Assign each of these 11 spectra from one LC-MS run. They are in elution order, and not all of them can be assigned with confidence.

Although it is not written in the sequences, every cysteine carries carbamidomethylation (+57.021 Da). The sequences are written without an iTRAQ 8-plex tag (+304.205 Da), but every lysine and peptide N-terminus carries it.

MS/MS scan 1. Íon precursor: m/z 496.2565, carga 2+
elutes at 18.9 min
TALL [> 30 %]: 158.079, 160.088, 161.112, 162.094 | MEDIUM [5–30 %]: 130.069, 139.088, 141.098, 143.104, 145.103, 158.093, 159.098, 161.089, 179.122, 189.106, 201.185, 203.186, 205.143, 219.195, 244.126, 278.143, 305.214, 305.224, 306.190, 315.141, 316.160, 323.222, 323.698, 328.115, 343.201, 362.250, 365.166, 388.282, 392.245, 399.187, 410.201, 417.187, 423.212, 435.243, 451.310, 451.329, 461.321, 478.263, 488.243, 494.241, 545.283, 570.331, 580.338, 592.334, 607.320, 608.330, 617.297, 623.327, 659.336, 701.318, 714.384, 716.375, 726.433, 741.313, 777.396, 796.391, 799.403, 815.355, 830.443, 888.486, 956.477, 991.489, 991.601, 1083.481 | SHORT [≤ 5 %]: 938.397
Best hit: no peptide assigned
Neutral mass: 990.498 Da

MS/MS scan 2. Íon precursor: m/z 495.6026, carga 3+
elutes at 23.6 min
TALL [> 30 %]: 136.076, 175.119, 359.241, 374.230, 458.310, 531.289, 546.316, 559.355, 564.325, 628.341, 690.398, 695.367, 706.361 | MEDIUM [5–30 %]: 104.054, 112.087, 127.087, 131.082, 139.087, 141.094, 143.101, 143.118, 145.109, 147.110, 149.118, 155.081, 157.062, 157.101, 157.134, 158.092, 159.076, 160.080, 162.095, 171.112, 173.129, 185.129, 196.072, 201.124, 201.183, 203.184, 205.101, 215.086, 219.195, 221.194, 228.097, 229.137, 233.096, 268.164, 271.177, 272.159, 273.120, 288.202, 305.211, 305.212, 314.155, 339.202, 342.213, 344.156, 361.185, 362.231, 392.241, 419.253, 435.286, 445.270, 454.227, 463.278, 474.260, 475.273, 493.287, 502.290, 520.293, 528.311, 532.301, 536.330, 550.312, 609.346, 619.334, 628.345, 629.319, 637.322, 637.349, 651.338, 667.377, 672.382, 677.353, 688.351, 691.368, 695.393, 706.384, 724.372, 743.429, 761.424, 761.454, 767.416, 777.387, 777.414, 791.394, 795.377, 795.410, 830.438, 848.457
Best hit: STGSSAMTVALR
Confidence: 0.99
Chemical formula: C54[13C]7H109N18[15N]O21S | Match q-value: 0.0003 | Source protein: Solute carrier family 43 member 3 (SLC43A1, A0ABI7Z743) | Position in protein: 461-472 | Neutral mass: 1483.786 Da
What each peak is: y5 = 559.36; y1 = 175.12; y6 = 690.40; y4 = 458.31; y3 = 359.24; b5-H2O = 706.36; b1 = 392.24; b3 = 550.31; b5 = 724.37; y1-NH3 = 158.09; Imm-M = 104.05; b2-H2O = 475.27; intact tag = 305.21; b4-H2O = 619.33; y2-NH3 = 271.18; b6 = 795.41; y3-NH3 = 342.21; y7 = 761.42; b2 = 493.29; int(TVA) = 272.16; y6-H2O = 672.38; b4 = 637.35; a4 = 609.35; y2 = 288.20; b6-H2O = 777.41; a6 = 767.42; Imm-R-NH3 = 112.09; y8 = 848.46; y7-H2O = 743.43; b3-H2O = 532.30

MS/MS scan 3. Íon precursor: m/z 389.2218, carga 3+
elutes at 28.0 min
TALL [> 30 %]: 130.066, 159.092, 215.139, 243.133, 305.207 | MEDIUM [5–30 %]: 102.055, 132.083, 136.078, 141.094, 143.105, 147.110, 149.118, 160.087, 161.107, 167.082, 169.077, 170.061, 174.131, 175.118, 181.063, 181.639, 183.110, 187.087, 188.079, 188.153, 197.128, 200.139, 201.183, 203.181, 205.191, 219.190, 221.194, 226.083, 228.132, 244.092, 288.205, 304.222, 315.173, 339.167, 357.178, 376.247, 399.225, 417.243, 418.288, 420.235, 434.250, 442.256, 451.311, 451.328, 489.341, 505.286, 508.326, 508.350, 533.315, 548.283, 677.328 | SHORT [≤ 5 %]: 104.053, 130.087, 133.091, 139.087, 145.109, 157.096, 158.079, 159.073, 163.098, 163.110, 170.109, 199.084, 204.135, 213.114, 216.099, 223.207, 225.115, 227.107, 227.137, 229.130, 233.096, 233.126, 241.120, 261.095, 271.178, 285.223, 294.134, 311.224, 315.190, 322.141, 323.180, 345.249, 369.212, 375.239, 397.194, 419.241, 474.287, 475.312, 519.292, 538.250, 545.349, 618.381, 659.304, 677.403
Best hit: AIEMELR
Confidence: 0.90
Chemical formula: C43[13C]7H88N13[15N]O15S | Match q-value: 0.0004 | Source protein: Dynactin subunit 1 (DCTN1, A0ABI7YC85) | Position in protein: 568-574 | Neutral mass: 1164.644 Da
What each peak is: b1 = 376.25; y1 = 175.12; y2 = 288.21; Imm-E = 102.06; y5 2+ = 339.17; y5 = 677.33; b2 = 489.34; y3 = 417.24; y4 = 548.28; Imm-M = 104.05; y2-NH3 = 271.18; b3 = 618.38

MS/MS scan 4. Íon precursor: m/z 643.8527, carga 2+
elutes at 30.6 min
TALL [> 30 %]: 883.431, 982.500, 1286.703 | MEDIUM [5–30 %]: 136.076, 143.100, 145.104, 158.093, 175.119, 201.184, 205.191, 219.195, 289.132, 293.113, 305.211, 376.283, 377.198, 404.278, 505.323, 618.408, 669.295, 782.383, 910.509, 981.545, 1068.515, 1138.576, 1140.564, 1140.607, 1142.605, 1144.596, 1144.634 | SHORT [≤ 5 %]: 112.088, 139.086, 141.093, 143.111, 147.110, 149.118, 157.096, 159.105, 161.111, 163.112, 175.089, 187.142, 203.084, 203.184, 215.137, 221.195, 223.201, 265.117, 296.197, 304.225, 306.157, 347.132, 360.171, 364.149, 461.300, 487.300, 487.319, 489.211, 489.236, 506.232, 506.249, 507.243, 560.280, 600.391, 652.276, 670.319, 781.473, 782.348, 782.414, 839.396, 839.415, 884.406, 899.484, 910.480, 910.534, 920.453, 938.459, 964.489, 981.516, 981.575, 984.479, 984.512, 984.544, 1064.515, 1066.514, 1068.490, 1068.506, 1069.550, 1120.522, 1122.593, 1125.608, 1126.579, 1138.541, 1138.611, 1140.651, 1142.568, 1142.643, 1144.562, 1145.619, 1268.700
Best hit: VTIYEAMR
Confidence: 0.99
Chemical formula: C50[13C]7H95N14[15N]O16S | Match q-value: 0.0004 | Source protein: Plectin (PYGM, A0ABI7VTX6) | Position in protein: 3755-3762 | Neutral mass: 1285.691 Da
What each peak is: precursor = 1286.70; y7 = 883.43; b1 = 404.28; y3 = 377.20; y1 = 175.12; y5 = 669.30; b3 = 618.41; y6 = 782.38; Imm-Y = 136.08; intact tag = 305.21; b2 = 505.32; b5 = 910.51; y1-NH3 = 158.09; a1 = 376.28; b6 = 981.55; y2-NH3 = 289.13; b2-H2O = 487.32; y3-NH3 = 360.17; b4 = 781.47; int(YEA) = 364.15; y5-NH3 = 652.28; int(TIYE) = 507.24; b3-H2O = 600.39; y4 = 506.23; y2 = 306.16; y4-NH3 = 489.21

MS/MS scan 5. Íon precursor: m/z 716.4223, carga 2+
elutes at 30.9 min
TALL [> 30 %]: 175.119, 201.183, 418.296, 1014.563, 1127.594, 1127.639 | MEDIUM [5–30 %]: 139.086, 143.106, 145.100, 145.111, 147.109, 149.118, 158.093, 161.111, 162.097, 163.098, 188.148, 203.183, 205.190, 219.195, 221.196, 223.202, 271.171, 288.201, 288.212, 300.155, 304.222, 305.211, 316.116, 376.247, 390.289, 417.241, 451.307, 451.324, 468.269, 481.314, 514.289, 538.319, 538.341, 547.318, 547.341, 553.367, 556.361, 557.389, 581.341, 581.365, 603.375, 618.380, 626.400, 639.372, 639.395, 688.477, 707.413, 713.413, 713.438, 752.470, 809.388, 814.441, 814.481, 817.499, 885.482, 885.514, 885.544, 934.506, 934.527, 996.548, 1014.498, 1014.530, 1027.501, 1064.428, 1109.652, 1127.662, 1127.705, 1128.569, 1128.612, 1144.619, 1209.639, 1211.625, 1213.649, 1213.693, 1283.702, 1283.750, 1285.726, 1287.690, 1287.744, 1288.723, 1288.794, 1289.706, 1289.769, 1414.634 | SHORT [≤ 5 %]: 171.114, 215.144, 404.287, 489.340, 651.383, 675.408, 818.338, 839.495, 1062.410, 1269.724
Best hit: LEATSAGPLLR
Confidence: 0.99
Chemical formula: C56[13C]7H110N17[15N]O19 | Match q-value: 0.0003 | Source protein: IQ motif containing GTPase activating protein 2 (IQGAP2, A0ABI7Z515) | Position in protein: 715-725 | Neutral mass: 1430.830 Da
What each peak is: y10 = 1014.56; b1 = 418.30; y1 = 175.12; y2 = 288.20; y9 = 885.51; b2 = 547.34; y8 = 814.48; b7 = 934.51; y1-NH3 = 158.09; b3 = 618.38; y7 = 713.44; y4-NH3 = 481.31; y5-NH3 = 538.34; y6 = 626.40; y2-NH3 = 271.17; precursor-H2O 2+ = 707.41; y10-H2O = 996.55

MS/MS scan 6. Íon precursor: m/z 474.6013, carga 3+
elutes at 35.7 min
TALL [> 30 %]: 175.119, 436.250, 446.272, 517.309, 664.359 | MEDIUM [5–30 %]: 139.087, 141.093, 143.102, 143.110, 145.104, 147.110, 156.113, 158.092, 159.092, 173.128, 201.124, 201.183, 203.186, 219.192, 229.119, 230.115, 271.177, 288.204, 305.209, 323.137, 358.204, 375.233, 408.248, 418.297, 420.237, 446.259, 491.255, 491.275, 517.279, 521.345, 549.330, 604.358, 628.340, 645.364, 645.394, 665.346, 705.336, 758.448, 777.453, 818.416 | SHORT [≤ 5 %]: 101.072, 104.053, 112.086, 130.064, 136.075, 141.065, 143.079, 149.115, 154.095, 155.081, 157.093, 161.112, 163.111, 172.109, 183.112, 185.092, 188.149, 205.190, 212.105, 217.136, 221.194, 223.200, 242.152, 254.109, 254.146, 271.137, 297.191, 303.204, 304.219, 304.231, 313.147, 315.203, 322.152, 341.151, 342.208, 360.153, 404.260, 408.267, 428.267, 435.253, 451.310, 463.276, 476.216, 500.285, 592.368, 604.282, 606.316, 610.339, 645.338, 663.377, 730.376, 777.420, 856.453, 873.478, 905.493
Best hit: MLDLQAASLR
Confidence: 0.90
Chemical formula: C54[13C]7H108N17[15N]O18S | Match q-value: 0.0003 | Source protein: SH3 domain-containing protein (ABI3, A0ABI8A5P4) | Position in protein: 75-84 | Neutral mass: 1420.782 Da
What each peak is: b3 = 664.36; b1 = 436.25; y5 = 517.31; y1 = 175.12; y4 = 446.27; intact tag = 305.21; y6-NH3 = 628.34; int(SL) = 201.12; b2 = 549.33; y6 = 645.36; int(SL-CO) = 173.13; y1-NH3 = 158.09; y3 = 375.23; y2-NH3 = 271.18; a1 = 408.25; y3-NH3 = 358.20; int(LD) = 229.12; y2 = 288.20; b4 = 777.45; a2 = 521.35; y7 = 758.45; Imm-M = 104.05; Imm-Q = 101.07; int(QAA) = 271.14; y8 = 873.48; b5 = 905.49; y4-H2O = 428.27; y5-NH3 = 500.29; y8-NH3 = 856.45; int(SL-H2O) = 183.11; Imm-R-NH3 = 112.09

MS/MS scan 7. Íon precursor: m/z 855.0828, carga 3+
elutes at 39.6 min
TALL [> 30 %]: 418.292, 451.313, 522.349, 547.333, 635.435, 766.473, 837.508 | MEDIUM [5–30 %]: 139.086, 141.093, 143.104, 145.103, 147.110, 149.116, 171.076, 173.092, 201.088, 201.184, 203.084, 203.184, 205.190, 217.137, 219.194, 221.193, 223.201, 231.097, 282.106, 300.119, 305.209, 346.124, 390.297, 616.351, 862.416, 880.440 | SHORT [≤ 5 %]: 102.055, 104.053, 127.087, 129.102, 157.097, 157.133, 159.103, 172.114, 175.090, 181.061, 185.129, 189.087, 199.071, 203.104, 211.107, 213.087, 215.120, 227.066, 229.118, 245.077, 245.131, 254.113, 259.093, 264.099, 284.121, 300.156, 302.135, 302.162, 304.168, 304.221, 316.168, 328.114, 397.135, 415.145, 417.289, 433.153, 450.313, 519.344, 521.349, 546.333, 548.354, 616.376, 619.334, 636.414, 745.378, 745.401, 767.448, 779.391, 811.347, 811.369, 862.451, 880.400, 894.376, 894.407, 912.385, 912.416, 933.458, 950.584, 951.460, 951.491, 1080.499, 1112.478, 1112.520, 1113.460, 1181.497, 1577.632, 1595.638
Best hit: no confident match
Neutral mass: 2562.227 Da

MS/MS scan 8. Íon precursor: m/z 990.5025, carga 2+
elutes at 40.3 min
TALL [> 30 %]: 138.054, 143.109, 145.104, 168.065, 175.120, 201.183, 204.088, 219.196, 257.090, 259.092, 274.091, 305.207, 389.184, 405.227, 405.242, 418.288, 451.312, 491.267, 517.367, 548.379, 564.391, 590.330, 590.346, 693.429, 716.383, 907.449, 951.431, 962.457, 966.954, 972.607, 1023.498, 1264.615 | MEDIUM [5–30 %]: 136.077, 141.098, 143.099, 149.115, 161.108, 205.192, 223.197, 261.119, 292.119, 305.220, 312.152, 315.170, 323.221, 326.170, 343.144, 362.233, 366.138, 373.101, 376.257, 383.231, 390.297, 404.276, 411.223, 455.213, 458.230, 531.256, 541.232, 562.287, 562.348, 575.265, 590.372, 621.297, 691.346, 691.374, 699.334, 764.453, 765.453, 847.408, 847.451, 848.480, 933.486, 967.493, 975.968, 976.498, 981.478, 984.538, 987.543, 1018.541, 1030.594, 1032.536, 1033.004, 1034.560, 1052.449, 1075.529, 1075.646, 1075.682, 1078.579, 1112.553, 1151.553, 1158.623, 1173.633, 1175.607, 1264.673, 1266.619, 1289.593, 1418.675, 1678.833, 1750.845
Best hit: GAEEMETVIPVDVMR
Confidence: 0.90
Chemical formula: C77[13C]7H142N21[15N]O28S2 | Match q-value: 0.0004 | Source protein: DJ-1/PfpI domain-containing protein (PARK7, A0ABI7ZWL6) | Position in protein: 13-27 | Neutral mass: 1978.990 Da
What each peak is: y6 = 716.38; y3 = 405.23; y1 = 175.12; b9 = 1264.62; b6 = 951.43; b8 = 1151.55; b4 = 691.35; y12 = 1418.68; b1 = 362.23; y10 = 1158.62

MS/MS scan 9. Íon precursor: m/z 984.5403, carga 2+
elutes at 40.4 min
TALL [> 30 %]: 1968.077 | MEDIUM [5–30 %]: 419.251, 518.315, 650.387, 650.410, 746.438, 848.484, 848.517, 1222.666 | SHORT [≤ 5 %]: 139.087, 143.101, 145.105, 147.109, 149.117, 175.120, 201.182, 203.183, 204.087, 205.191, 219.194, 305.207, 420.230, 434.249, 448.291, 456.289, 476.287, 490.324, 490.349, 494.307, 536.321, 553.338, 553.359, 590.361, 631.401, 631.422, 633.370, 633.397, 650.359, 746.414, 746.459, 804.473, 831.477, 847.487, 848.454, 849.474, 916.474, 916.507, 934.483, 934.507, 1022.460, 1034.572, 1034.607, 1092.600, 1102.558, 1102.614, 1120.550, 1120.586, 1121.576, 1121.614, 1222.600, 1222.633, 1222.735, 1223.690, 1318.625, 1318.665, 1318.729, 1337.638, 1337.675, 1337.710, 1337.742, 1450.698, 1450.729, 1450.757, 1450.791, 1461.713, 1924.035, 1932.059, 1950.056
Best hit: NVLDTSWPTPPPALR
Confidence: 0.99
Chemical formula: C83[13C]7H142N23[15N]O25 | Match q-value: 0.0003 | Source protein: Myosin IC (MYO1C, A0ABI8ALD7) | Position in protein: 835-849 | Neutral mass: 1967.066 Da
What each peak is: precursor = 1968.08; b1 = 419.25; y8 = 848.48; y6 = 650.41; b2 = 518.32; y11 = 1222.67; b4 = 746.44; y6-NH3 = 633.37; y1 = 175.12; b3 = 631.40; a2 = 490.32; y10 = 1121.61; y9 = 1034.57; b6 = 934.51; b7-H2O = 1102.56; b9 = 1318.67; y5 = 553.34; y12 = 1337.68; y13 = 1450.76; b6-H2O = 916.51; y4 = 456.29; b5 = 847.49; b7 = 1120.59; y5-NH3 = 536.32; int(PPPAL) = 476.29; y8-NH3 = 831.48

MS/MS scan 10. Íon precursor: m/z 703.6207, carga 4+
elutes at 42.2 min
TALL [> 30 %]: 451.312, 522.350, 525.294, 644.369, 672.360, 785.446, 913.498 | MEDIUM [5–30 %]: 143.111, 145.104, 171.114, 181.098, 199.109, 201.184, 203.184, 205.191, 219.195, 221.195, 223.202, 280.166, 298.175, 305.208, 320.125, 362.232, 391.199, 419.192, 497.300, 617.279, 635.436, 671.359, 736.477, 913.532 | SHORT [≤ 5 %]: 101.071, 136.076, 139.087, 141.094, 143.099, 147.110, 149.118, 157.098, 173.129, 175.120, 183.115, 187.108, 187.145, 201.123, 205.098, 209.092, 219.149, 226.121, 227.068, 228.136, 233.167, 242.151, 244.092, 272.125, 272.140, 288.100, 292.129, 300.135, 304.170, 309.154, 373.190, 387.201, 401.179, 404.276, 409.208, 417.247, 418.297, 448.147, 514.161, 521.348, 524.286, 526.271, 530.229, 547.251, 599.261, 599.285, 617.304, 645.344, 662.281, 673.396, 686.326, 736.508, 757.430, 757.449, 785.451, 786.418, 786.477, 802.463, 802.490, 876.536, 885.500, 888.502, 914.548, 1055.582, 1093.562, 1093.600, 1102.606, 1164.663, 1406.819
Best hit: GYFIQPTVFGDVQDGM(ox)TIAK
Confidence: 0.99
Chemical formula: C114[13C]14H199N29[15N]2O37S | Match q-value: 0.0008 | Source protein: Aldehyde dehydrogenase domain-containing protein (ALDH2, A0ABI8ADG5) | Position in protein: 395-414 | Neutral mass: 2810.454 Da
What each peak is: b3 = 672.36; b2 = 525.29; y2 = 522.35; b5 = 913.50; a3 = 644.37; y1 = 451.31; a2 = 497.30; b1 = 362.23; y3 = 635.44; int(PTV-H2O) = 280.17; intact tag = 305.21; y4 = 736.48; int(VFGD) = 419.19; int(PTV) = 298.18; a4 = 757.45; Imm-Q = 101.07; Imm-Y = 136.08; int(QD) = 244.09; b7-H2O = 1093.60; y6-CH4SO = 876.54; int(TV-CO) = 173.13; int(TV) = 201.12; b4 = 785.45; y7 = 1055.58; int(QDGM(ox)) = 448.15

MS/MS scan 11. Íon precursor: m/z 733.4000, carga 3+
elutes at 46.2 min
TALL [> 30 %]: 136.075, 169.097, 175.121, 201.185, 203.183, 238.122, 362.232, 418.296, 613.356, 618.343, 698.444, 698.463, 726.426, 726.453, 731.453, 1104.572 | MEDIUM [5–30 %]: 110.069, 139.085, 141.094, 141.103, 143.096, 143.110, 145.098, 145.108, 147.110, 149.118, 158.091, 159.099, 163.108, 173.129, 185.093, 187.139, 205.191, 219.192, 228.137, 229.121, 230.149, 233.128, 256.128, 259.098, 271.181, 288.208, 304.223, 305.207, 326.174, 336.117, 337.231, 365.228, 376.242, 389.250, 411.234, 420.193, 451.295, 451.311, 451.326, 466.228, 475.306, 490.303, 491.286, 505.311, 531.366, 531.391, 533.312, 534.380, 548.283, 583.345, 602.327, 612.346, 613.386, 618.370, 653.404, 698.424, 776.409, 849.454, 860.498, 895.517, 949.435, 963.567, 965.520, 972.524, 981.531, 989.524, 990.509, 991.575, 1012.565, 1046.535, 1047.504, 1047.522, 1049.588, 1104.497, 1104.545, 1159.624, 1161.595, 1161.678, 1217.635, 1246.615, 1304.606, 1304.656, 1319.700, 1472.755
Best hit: GPPGLPASLDEELQTTLR
Confidence: 0.99
Chemical formula: C89[13C]7H160N25[15N]O32 | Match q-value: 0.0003 | Source protein: Pulmonary surfactant-associated protein A (LOC101101085, A0ABI7Z6Y7) | Position in protein: 115-132 | Neutral mass: 2197.178 Da
What each peak is: b5 = 726.45; b4 = 613.36; b1 = 362.23; y1 = 175.12; a5 = 698.44; y6 = 731.45; y7 = 860.50; y9 = 1104.55; y4 = 490.30; int(PAS) = 256.13; b8-H2O = 963.57; y2 = 288.21; y11 = 1304.66; y1-NH3 = 158.09; y10 = 1217.64; y8 = 989.52; y3 = 389.25; y2-NH3 = 271.18; y13 = 1472.76

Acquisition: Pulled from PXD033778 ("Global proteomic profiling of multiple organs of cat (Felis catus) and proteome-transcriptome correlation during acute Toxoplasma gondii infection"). Species sampled: Felis catus. The sample: time: 7 days post-infection. Digestion: trypsin. The instrument was TripleTOF 5600.